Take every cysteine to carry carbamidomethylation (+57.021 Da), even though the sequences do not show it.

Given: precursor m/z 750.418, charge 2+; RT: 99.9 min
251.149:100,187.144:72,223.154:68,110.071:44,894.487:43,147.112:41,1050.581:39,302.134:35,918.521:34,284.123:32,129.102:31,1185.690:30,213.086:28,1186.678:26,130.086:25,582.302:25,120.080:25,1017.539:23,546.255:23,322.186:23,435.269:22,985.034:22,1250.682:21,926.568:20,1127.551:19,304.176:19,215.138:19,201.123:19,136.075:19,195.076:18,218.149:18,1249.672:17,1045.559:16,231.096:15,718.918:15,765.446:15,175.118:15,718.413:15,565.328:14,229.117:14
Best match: unassigned
Observed mass: 1498.821 Da

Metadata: Cleavage enzyme: trypsin. Mass spectrometer: Q Exactive. Fragmentation method: HCD.